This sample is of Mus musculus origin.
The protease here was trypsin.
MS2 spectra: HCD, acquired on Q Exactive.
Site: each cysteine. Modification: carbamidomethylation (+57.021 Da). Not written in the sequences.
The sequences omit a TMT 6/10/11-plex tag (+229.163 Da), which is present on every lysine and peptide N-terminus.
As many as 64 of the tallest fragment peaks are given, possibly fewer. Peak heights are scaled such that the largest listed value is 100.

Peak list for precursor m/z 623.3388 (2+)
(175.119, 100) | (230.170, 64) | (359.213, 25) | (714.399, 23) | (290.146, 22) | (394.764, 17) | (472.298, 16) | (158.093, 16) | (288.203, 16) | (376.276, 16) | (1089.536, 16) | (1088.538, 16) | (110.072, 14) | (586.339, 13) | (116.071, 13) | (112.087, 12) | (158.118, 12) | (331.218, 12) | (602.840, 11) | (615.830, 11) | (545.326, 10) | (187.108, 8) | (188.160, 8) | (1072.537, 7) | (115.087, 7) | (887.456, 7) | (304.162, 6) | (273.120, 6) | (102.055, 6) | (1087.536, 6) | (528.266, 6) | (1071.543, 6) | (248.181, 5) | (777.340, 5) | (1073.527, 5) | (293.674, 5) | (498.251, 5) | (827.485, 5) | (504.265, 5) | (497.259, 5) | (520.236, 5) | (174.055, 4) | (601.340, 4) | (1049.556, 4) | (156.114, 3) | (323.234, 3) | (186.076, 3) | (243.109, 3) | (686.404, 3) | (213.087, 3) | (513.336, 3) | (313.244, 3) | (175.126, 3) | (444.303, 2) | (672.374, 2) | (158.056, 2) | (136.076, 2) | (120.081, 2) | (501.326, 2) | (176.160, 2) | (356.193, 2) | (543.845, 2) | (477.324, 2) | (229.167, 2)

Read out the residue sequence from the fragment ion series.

A neutral mass of 1244.663 Da follows from the precursor at m/z 623.3388 with charge 2+.

y fragments, read from the C-terminus, starting with one water and one proton (19.018):
y1 175.119: +156.101 = R
y2 290.146: +115.027 = D
y? 887.456: +597.310 = a gap, left open
Step from the final y ion to the whole peptide (MH+): 358.21 = E with the terminal +229.16

The b-ion series, read from the N-terminus, with a start of 1.007 (one proton):
b1 359.213: +358.206 = E with the terminal +229.16
b2 472.298: +113.085 = L/I
b3 586.339: +114.041 = N
b4 714.399: +128.060 = Q
b5 827.485: +113.086 = L/I
b7 1071.543: +244.058 = possibly D + E
From the last b ion to the whole peptide (MH+ - H2O): 156.12 = R

The complement of y 290.146 lies 129.05 from b 827.485: E

Matched to ELNQLEDR, 1244.656 Da calc. The masses do not tell L from I, so that choice is not read from the ladders.

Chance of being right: 0.99
Ion assignments: imm(E) 102.06, imm(R-NH3) 112.09, y1-NH3 158.09, y1 175.12, intact tag 230.17, internal NQ 243.11, y2-NH3 273.12, y2 290.15, a1 331.22, internal LNQ 356.19, b1 359.21, a2 444.30, b2 472.30, b3 586.34, a4 686.40, b4 714.40, b5 827.49, y7 887.46, b7 1071.54